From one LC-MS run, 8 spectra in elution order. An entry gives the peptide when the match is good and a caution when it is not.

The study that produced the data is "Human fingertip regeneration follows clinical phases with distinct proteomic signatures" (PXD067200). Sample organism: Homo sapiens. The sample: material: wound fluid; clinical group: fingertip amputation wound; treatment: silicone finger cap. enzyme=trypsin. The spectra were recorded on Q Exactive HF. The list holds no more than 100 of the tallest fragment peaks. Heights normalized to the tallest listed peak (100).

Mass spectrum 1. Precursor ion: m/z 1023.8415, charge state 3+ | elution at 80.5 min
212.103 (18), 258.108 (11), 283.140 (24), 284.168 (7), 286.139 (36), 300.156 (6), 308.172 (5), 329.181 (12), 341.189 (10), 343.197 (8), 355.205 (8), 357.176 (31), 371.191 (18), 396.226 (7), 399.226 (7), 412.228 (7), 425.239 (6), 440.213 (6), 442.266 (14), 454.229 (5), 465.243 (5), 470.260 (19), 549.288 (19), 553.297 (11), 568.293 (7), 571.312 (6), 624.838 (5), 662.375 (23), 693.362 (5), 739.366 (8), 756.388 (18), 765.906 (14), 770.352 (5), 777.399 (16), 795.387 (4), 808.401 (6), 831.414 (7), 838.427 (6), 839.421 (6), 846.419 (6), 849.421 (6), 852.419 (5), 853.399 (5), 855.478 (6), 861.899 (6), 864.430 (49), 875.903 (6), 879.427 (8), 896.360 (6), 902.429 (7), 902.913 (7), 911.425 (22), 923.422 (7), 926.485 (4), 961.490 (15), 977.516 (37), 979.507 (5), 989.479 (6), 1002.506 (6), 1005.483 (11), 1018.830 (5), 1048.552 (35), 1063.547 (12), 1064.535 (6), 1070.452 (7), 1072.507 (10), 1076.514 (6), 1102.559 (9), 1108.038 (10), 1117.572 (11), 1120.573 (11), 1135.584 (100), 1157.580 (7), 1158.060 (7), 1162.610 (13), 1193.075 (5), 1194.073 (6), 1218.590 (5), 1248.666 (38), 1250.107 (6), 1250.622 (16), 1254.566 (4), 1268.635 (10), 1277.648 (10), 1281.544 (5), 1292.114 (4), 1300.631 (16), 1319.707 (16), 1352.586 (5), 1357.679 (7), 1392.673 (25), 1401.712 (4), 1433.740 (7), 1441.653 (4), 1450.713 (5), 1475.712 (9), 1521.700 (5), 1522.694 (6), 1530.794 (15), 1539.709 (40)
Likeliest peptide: VADALTNAVAHVDDM[Oxidation]PNALSALSDLHAH[Carbamidomethyl]K
Probability: 45%
Close rivals: VADALTNAVAHVDDM[Oxidation]PNALSALSDLH[Carbamidomethyl]AHK (prob. 25%)
Too few site-determining ions to place the modification firmly.
Neutral mass: 3068.503 Da
Fragment matches under the best match: 212.103 int(PN), 258.108 int(ADA), 283.140 int(PNA), 286.139 b3, 300.156 int(DAL), 308.172 int(VAH), 329.181 a4, 341.189 y2, 343.197 int(ALSA), 357.176 b4, 371.191 int(ADAL), 396.226 int(PNAL), 412.228 y3, 442.266 a5, 470.260 b5, 549.288 y4, 553.297 b6-H2O, 568.293 y10++, 571.312 b6, 624.838 y11++, 662.375 y5, 739.366 b8-NH3, 756.388 b8, 765.906 y14++, 770.352 b15++, 777.399 y6, 838.427 b9-NH3, 839.421 y15++, 846.419 y7-H2O, 864.430 y7, 875.903 b17++, 902.429 b18-H2O++, 902.913 b18-NH3++, 911.425 b18++, 926.485 b10, 977.516 y8, 1002.506 parent-CH4SO+++, 1048.552 y9, 1063.547 b11, 1072.507 y19++, 1108.038 y20++, 1117.572 y10-H2O, 1135.584 y10, 1157.580 y21++, 1162.610 b12, 1193.075 y22++, 1248.666 y11, 1250.107 y23++, 1268.635 y24-CH4SO++, 1277.648 b13, 1292.114 y24-NH3++, 1300.631 y24++, 1319.707 y12, 1392.673 b14, 1433.740 y13, 1475.712 b15-CH4SO, 1521.700 b15-H2O, 1522.694 b15-NH3, 1530.794 y14, 1539.709 b15

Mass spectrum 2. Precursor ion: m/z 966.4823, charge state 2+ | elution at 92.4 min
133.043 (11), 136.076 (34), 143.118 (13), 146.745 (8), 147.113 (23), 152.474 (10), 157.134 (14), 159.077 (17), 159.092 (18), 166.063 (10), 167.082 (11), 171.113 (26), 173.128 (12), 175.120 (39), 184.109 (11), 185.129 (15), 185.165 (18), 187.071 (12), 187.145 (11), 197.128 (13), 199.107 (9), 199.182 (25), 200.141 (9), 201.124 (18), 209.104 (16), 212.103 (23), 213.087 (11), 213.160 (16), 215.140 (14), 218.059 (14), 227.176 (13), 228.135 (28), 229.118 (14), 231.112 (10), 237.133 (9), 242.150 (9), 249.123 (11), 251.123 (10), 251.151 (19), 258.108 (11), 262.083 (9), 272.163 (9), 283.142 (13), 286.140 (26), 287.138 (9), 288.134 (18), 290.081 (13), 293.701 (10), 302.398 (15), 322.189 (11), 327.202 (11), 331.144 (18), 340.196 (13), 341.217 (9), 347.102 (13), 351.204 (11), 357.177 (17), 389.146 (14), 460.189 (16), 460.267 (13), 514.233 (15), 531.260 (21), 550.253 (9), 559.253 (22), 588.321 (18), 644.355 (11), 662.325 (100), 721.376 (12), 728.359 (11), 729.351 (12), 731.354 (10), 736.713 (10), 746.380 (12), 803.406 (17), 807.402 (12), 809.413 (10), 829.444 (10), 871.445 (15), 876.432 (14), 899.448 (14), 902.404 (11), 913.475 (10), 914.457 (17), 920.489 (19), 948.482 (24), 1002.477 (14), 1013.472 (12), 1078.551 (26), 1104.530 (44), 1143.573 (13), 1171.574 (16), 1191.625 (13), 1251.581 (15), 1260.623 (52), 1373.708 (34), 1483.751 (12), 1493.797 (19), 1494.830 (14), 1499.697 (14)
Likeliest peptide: LGC[Carbamidomethyl]EVLGVSVDSQFTHLA
Probability: 99%
Theoretical neutral mass: 1930.9459 Da
Source protein: Peroxiredoxin-2 (PRDX2, P32119)
Neutral mass: 1930.950 Da
Fragment matches: 133.043 immonium C(cam), 143.118 a2, 171.113 b2, 185.129 y2-H2O, 322.189 y3-H2O, 331.144 b3, 340.196 y3, 460.189 b4, 531.260 a5, 559.253 b5, 588.321 y5, 729.351 b7, 803.406 y7, 1104.530 y10, 1260.623 y12, 1373.708 y13

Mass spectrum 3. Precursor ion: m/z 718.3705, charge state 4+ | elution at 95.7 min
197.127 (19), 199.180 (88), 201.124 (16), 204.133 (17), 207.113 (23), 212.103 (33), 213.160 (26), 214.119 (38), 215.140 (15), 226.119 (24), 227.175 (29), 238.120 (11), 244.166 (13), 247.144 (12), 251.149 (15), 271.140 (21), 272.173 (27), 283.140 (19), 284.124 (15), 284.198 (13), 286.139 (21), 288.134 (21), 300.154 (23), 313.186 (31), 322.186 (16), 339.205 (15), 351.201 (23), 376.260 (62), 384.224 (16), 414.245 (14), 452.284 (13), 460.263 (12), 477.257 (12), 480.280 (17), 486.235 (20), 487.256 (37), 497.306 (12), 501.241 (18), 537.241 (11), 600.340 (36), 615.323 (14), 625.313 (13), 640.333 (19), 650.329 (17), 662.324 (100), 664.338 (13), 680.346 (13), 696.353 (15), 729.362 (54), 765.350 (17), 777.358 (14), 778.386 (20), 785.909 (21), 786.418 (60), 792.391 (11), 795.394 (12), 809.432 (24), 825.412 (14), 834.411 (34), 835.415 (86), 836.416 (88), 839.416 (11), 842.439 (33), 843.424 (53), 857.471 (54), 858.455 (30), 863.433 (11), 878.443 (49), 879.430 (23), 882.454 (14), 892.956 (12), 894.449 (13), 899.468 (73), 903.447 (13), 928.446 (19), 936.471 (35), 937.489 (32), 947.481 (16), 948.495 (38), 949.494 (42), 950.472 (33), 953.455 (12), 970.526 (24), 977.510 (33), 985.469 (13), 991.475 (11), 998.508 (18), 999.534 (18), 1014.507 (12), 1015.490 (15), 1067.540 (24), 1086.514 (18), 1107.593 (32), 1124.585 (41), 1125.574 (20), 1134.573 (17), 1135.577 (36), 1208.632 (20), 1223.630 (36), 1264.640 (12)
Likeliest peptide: K[Carbamyl]LGC[Carbamidomethyl]EVLGVSVDSQFTHLAWINTPR
Probability: 70%
Close rivals: [Carbamyl]-KLGC[Carbamidomethyl]EVLGVSVDSQFTHLAWINTPR (prob. 15%)
Too few site-determining ions to place the modification firmly.
Source protein: Peroxiredoxin-2 (PRDX2, P32119)
Neutral mass: 2869.453 Da
Fragment matches under the best match: 272.173 y2, 322.186 int(HLA), 477.257 y8-NH3++, 487.256 y4, 600.340 y5, 785.909 y13++, 786.418 y6, 795.394 b21+++, 825.412 b7-H2O, 834.411 y14-H2O++, 843.424 b7, 857.471 y7, 882.454 b8-H2O, 892.956 y15++, 899.468 b24+++, 936.471 y16++, 970.526 y8, 977.510 y17-NH3++, 998.508 b18-H2O++, 999.534 b9, 1014.507 y18++, 1107.593 y9, 1208.632 y10

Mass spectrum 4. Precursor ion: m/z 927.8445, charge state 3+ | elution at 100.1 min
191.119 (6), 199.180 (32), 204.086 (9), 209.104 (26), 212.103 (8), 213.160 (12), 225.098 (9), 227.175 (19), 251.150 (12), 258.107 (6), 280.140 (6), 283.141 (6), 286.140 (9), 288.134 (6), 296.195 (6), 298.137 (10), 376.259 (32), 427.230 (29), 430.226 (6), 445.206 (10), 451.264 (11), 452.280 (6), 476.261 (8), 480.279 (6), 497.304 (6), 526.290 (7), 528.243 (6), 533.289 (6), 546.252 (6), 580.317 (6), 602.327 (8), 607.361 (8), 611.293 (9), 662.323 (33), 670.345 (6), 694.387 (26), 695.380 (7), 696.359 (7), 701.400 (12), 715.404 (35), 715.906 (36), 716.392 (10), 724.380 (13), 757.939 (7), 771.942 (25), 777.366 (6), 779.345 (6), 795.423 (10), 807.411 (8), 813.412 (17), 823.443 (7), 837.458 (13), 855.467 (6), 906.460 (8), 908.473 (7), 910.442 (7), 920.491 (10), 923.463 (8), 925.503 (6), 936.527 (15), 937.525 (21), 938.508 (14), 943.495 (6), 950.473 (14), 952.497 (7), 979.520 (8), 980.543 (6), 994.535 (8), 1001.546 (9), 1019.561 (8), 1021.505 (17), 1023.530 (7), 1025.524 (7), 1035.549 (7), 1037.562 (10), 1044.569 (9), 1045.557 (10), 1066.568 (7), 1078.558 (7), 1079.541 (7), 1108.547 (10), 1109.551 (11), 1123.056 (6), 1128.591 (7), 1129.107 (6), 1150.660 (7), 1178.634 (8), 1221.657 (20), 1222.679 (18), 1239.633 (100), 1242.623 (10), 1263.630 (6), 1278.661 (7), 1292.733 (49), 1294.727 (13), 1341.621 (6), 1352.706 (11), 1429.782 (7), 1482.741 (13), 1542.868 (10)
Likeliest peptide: LLSHC[Carbamidomethyl]LLVTLAAHLPAEFTPAVHASL
Probability: 99%
Theoretical neutral mass: 2780.5047 Da
Source protein: Hemoglobin subunit alpha (HBA1, P69905)
Neutral mass: 2780.512 Da
Fragment matches: 199.180 a2, 227.175 b2, 280.140 int(AAH), 296.195 b3-H2O, 298.137 int(PAE), 427.230 y4, 445.206 int(PAEF), 451.264 b4, 476.261 int(PAVHA), 526.290 y5, 546.252 int(PAEFT), 611.293 b5, 694.387 y7, 715.404 b13++, 715.906 b13++ iso1, 724.380 b6, 771.942 b14++, 795.423 y8, 807.411 y16-H2O++, 823.443 y23+++, 837.458 b7, 936.527 b8, 1019.561 b9-H2O, 1035.549 b19-H2O++, 1037.562 b9, 1044.569 b19++, 1150.660 b10, 1239.633 y12, 1292.733 b12, 1352.706 y13, 1429.782 b13, 1542.868 b14

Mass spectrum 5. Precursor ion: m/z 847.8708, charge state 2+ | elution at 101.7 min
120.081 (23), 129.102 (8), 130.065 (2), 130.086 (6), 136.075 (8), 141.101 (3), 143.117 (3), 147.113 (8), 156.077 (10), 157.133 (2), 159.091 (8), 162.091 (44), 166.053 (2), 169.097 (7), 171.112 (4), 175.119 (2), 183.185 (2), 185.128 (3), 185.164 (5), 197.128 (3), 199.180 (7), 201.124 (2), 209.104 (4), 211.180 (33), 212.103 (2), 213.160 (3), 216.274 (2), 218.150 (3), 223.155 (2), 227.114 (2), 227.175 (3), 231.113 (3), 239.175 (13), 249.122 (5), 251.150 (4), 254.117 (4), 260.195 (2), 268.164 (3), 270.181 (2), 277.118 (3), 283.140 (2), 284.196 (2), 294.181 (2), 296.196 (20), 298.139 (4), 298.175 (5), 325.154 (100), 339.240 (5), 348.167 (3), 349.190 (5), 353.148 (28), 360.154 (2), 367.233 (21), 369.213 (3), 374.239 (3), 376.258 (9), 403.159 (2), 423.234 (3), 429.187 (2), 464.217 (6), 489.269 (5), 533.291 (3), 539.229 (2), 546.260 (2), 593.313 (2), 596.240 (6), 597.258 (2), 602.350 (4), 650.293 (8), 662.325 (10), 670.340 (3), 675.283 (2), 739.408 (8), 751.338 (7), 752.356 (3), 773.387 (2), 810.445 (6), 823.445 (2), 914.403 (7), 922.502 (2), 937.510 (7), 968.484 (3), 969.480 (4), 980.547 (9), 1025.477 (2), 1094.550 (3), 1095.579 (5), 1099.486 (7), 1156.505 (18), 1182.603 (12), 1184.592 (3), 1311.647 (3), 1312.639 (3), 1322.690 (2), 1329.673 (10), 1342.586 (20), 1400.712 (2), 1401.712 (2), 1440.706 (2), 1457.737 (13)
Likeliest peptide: [Delta:H(2)C(2)]-YYWGGQYTWDMAK
Probability: 85%
Theoretical neutral mass: 1693.7235 Da
Source protein: Fibrinogen beta chain (FGB, P02675)
Neutral mass: 1693.727 Da
Fragment matches: 129.102 y1-H2O, 130.086 y1-NH3, 136.075 immonium Y, 147.113 y1, 159.091 immonium W, 162.091 a1, 201.124 y2-NH3, 218.150 y2, 325.154 a2, 349.190 y3, 353.148 b2, 403.159 int(TWD), 429.187 int(WGGQ), 464.217 y4, 539.229 b3, 650.293 y5, 751.338 y6, 914.403 y7, 1099.486 y9, 1156.505 y10, 1342.586 y11

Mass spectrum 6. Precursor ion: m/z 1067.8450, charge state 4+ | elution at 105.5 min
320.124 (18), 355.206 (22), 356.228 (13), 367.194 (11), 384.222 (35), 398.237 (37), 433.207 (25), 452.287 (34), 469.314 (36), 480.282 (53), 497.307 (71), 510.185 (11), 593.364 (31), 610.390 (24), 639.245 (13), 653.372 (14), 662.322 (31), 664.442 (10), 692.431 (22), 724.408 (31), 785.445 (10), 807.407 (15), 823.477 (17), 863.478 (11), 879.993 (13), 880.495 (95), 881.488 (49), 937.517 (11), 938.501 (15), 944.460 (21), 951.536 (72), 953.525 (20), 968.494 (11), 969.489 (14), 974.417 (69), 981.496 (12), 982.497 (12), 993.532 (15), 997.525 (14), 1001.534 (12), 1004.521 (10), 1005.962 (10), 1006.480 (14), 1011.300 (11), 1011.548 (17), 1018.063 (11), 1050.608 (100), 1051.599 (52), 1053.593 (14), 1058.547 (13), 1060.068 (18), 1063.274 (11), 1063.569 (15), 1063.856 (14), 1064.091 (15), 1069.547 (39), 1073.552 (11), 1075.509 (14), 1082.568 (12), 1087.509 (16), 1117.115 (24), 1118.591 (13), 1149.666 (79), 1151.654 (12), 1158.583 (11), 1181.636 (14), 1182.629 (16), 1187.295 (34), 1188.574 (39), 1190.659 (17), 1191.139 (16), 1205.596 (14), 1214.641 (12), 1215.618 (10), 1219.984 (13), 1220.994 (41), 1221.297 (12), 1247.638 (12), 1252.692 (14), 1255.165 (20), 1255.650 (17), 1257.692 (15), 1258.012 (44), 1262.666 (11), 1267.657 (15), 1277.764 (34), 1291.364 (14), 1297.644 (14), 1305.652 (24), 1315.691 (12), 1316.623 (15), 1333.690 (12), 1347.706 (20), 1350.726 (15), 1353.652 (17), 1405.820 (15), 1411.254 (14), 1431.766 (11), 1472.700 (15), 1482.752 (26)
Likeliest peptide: LLGNVLVC[Carbamidomethyl]VLAHHFGKEFTPPVQAAYQKVVAGVANALAHK picked at isotope +1
Probability: 90%
Theoretical neutral mass: 4266.3252 Da
Source protein: Hemoglobin subunit beta (HBB, P68871)
Neutral mass: 4267.351 Da (M+1 peak)
Fragment matches: 355.206 y3, 356.228 int(QKV), 384.222 int(LGNV), 398.237 b4, 469.314 a5, 480.282 b5-NH3, 497.307 b5, 593.364 b6-NH3, 610.390 b6, 653.372 y6, 692.431 b7-NH3, 724.408 y7, 823.477 y8, 863.478 y9-NH3, 879.993 b16++, 880.495 y9, 951.536 y10, 993.532 y28+++, 997.525 b27+++, 1018.063 b18++, 1050.608 y11, 1060.068 b19-NH3++, 1117.115 b20++, 1149.666 y12, 1181.636 y23-H2O++, 1190.659 y23++, 1219.984 y34+++, 1255.165 y24++, 1257.692 y35+++, 1277.764 y13, 1347.706 y38+++, 1405.820 y14, 1431.766 b26++

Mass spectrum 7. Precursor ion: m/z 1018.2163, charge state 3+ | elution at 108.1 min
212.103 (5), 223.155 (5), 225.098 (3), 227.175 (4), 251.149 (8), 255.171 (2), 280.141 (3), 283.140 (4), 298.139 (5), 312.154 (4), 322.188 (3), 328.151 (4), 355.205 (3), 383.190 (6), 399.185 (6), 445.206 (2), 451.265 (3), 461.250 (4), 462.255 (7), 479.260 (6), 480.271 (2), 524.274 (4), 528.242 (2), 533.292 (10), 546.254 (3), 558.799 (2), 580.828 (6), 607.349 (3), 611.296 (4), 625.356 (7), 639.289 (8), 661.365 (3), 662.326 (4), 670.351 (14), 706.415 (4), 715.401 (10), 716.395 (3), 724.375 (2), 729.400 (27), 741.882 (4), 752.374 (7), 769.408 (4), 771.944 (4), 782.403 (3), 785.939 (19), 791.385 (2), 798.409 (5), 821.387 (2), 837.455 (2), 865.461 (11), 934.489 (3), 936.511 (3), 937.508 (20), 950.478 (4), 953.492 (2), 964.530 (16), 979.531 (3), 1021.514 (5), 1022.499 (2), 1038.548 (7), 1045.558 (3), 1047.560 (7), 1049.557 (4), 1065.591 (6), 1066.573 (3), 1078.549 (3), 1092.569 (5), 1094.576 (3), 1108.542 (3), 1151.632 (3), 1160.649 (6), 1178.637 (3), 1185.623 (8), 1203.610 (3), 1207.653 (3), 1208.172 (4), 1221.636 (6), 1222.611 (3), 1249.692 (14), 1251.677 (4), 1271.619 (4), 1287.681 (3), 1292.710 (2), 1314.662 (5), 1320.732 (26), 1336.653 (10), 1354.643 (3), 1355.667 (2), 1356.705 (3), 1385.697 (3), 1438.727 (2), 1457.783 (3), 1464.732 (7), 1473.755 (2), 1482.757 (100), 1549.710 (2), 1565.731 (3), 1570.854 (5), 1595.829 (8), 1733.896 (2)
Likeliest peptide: LLS[Formyl]HC[Carbamidomethyl]LLVTLAAHLPAEFTPAVHASLDK
Probability: 45%
Close rivals: [Formyl]-LLSHC[Carbamidomethyl]LLVTLAAHLPAEFTPAVHASLDK (prob. 40%)
Too few site-determining ions to place the modification firmly.
Source protein: Hemoglobin subunit alpha (HBA1, P69905)
Neutral mass: 3051.627 Da
Fragment matches under the best match: 223.155 int(HL-CO), 227.175 b2, 251.149 int(HL), 280.141 int(AAH), 298.139 int(PAE), 322.188 int(AHL), 445.206 int(PAEF), 451.265 a4, 461.250 b4-H2O, 462.255 y4, 479.260 b4, 533.292 y5, 546.254 int(PAEFT), 580.828 b10-H2O++, 611.296 a5, 625.356 b11++, 639.289 b5, 670.351 y6, 724.375 a6, 729.400 b13++, 741.882 y14++, 752.374 b6, 769.408 y7, 785.939 b14++, 798.409 y15++, 865.461 b7, 937.508 y9, 964.530 b8, 1021.514 y10-NH3, 1038.548 y10, 1047.560 b9-H2O, 1049.557 b19-H2O++, 1065.591 b9, 1094.576 y21++, 1160.649 b10-H2O, 1178.637 b10, 1185.623 y11, 1207.653 y23++, 1249.692 b11, 1251.677 b23-H2O++, 1287.681 y24++, 1314.662 y12, 1320.732 b12, 1385.697 y13, 1457.783 b13, 1464.732 y14-H2O, 1482.757 y14, 1570.854 b14, 1595.829 y15

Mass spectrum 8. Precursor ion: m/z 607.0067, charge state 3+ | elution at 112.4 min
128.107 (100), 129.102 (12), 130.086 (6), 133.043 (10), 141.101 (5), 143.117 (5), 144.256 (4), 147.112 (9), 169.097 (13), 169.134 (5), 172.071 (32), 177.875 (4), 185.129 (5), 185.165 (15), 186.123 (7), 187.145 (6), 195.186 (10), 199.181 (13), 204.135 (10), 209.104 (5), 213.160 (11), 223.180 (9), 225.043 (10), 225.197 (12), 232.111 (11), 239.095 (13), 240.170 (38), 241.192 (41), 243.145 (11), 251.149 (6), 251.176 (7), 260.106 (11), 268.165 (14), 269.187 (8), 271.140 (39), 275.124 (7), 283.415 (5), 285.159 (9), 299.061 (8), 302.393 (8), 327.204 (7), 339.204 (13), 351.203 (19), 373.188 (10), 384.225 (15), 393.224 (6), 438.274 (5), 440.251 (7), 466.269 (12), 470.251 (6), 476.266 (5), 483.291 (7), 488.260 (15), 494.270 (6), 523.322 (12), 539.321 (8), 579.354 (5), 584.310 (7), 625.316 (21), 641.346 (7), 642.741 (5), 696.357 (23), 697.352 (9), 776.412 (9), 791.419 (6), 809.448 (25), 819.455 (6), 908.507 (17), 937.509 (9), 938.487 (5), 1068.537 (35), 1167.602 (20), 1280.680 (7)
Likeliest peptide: [Acetyl]-LLGNVLVC[Carbamidomethyl]VLAHHFGK
Probability: 85%
Theoretical neutral mass: 1817.9974 Da
Source protein: Hemoglobin subunit beta (HBB, P68871)
Neutral mass: 1817.998 Da
Fragment matches: 128.107 a1, 129.102 y1-H2O, 130.086 y1-NH3, 133.043 immonium C(cam), 147.112 y1, 172.071 int(GN), 185.129 int(LA), 185.165 int(VL-CO), 186.123 y2-H2O, 204.135 y2, 209.104 int(AH), 213.160 int(VL), 232.111 int(VC[Carbamidomethyl]-CO), 241.192 a2, 251.176 b2-H2O, 260.106 int(VC[Carbamidomethyl]), 269.187 b2, 271.140 int(GNV), 275.124 int(HH), 327.204 int(NVL), 351.203 y3, 373.188 int(LVC[Carbamidomethyl]), 384.225 int(LGNV), 440.251 b4, 470.251 y4-H2O, 488.260 y4, 539.321 b5, 584.310 y10++, 625.316 y5, 696.357 y6, 809.448 y7, 908.507 y8, 1068.537 y9, 1167.602 y10, 1280.680 y11